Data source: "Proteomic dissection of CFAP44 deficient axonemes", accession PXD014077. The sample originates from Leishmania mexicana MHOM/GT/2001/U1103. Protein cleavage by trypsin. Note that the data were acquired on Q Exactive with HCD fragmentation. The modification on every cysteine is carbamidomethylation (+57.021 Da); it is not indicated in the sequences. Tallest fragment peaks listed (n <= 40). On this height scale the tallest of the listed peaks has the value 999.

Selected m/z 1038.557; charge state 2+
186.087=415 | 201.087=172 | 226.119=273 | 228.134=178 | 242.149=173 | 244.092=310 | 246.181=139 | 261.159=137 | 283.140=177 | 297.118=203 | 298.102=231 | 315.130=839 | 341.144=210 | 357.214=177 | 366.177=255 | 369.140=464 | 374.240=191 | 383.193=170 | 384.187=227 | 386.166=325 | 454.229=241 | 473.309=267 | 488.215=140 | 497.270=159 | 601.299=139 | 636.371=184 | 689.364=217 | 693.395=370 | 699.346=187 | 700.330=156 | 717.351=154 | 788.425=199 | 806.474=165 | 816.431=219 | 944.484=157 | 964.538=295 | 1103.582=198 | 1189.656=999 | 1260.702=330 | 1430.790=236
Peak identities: {"246.181": "y2", "374.240": "y3", "473.309": "y4", "636.371": "y5", "693.395": "y6", "806.474": "y7", "964.538": "y9", "1189.656": "y11", "1260.702": "y12", "1430.790": "y14", "186.087": "b2", "315.130": "b3", "386.166": "b4", "816.431": "b8", "357.214": "y3-NH3", "297.118": "b3-H2O", "298.102": "b3-NH3", "369.140": "b4-NH3", "788.425": "a8", "201.087": "EA internal", "226.119": "PQ internal", "228.134": "VQ internal", "242.149": "GLA internal", "244.092": "NE internal", "261.159": "FL internal", "283.140": "PQG internal", "384.187": "PQGT internal", "497.270": "PQGTL internal"}
Candidate: ANEAFLGLAPQGTLGYVQVK
Assignment confidence: 99%
Elemental formula: C95H150N24O28 | Monoisotopic mass: 2075.1051 Da | Bond coverage: 13 of 19 | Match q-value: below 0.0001 | Protein: EF-hand domain-containing family member C2 (LMXM_25_1460, E9AXM7) | Residues: 585-604 | Species: Leishmania mexicana | Measured neutral mass: 2075.099 Da | Residues whose order the peaks leave open: A1-N2, F5-L6, G7-L8, P10-Q11, G12-T13, V19-K20